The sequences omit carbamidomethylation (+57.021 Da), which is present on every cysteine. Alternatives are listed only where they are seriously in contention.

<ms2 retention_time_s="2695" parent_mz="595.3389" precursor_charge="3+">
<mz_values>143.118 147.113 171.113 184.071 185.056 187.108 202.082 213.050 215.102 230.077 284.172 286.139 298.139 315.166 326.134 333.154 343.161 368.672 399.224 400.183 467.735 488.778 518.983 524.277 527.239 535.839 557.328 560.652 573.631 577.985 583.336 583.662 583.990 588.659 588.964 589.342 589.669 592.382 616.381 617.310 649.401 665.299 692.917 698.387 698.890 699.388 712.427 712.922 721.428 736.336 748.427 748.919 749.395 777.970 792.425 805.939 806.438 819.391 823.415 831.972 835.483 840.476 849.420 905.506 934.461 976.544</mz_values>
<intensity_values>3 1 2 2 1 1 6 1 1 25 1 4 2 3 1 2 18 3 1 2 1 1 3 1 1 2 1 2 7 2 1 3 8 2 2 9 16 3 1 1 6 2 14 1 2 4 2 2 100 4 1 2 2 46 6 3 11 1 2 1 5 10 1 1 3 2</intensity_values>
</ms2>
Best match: NDLGSNINVLKTLNLR
Estimated confidence: 99%
Modifications: none
Theoretical neutral mass: 1782.9952 Da
Measured neutral mass: 1782.995 Da
Order not fixed by the main ion series: N8-K11, T12-R16
Annotated peaks: 721.43 y13^2 | 777.97 y14^2 | 230.08 b2 | 343.16 b3 | 589.67 parent-17^3 | 692.92 y12^2 | 202.08 a2 | 649.40 y11^2 | 835.48 y15^2 | 286.14 int(DLG) | 518.98 y14^3 | 143.12 int(LG-28) | 315.17 a3 | 592.38 y10^2 | 535.84 y9^2 | 400.18 b4 | 171.11 int(LG) | 712.92 y13-17^2 | 712.43 y13-18^2 | 616.38 y5 | 326.13 b3-17 | 557.33 y15^3 | 213.05 b2-17

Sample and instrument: Sample details: run type: standard. How were the ions fragmented? By HCD. The peptides are synthetic standards.